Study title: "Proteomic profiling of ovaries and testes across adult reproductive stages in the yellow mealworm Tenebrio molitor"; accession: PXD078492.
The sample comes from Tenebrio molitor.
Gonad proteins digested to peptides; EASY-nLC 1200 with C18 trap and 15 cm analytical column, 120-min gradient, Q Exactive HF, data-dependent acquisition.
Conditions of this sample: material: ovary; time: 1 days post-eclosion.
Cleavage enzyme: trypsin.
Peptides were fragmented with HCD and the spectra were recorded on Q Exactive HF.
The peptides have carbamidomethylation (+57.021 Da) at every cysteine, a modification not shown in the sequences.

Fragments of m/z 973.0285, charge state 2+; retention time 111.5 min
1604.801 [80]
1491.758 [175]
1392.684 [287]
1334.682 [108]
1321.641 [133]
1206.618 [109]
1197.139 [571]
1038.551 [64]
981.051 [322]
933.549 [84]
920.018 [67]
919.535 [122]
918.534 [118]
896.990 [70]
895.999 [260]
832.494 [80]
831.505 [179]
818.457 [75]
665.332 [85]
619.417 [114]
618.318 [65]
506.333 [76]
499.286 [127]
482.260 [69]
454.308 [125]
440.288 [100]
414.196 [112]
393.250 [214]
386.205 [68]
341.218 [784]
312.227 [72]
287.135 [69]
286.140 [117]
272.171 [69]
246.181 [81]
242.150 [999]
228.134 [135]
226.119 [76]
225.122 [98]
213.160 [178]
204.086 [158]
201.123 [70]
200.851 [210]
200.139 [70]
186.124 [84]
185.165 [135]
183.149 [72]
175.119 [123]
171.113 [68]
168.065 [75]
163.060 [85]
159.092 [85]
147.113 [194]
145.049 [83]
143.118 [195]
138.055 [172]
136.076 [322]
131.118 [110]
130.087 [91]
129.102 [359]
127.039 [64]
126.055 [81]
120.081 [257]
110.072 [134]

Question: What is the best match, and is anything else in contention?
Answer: LQVIVADCQSPDLIFVK [firm, 99%]

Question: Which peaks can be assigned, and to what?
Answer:
* 147.113 = y1
* 246.181 = y2
* 393.250 = y3
* 506.333 = y4
* 619.417 = y5
* 831.505 = y7
* 918.534 = y8
* 1206.618 = y10
* 1321.641 = y11
* 1392.684 = y12
* 1491.758 = y13
* 242.150 = b2
* 341.218 = b3
* 129.102 = y1-H2O
* 130.087 = y1-NH3
* 225.122 = b2-NH3
* 143.118 = internal-VA-CO
* 171.113 = internal-VA
* 185.165 = internal-VI-CO
* 200.139 = internal-QV-CO
* 213.160 = internal-VI
* 228.134 = internal-QV
* 286.140 = internal-VAD
* 312.227 = internal-VIV
* 440.288 = internal-QVIV
* 120.081 = Imm-F
* 919.535 = y8 M+1

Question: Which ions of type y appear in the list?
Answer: y1, y2, y3, y4, y5, y7, y8, y10, y11, y12 and y13.

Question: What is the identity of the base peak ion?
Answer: Peak m/z 242.150 -> b2: the first 2 residues (LQ), charge 1+.

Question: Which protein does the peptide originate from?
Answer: Tudor domain-containing protein (GEV33_011776, A0A8J6HB27), residues 601 to 617.